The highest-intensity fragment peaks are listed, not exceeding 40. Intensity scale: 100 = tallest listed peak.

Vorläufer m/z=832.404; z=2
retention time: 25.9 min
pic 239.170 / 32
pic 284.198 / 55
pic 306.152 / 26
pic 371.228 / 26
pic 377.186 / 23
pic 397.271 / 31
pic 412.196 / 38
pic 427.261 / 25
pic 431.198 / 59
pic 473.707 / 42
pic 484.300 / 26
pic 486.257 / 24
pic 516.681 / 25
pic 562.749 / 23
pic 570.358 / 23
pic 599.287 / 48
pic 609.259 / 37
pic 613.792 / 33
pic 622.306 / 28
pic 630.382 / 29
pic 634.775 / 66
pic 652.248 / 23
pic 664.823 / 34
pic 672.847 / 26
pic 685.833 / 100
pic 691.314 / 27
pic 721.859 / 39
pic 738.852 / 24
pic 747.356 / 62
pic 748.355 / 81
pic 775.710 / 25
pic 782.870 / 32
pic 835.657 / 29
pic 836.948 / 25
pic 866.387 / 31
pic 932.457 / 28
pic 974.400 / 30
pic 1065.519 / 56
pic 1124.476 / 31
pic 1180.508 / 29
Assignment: VALLSGGGSGHEPAHAGF (90%)
Mods: none
Elemental formula: C73H110N22O23
Monoisotopic mass: 1662.8114 Da
Bonds covered: 8 of 17
Measured neutral mass: 1662.793 Da
Order not fixed by the main ion series: G6-E12, P13-A14, A16-F18
Marked peaks:
284.20: b3
306.15: int. PAH
371.23: int. LLSG
377.19: int. PAHA
397.27: b4
431.20: y4
484.30: b5
599.29: y6
685.83: b15++
747.36: y16++
782.87: y17++
1065.52: b12
1180.51: y13

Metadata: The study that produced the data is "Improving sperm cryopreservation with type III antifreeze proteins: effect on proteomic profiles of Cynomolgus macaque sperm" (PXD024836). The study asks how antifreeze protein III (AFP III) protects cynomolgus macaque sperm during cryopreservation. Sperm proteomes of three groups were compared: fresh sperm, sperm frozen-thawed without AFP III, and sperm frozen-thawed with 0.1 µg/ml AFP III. The sample: organism: Macaca fascicularis; material: sperm. Digestion of the proteins employed trypsin. What were the spectra measured on? timsTOF Pro.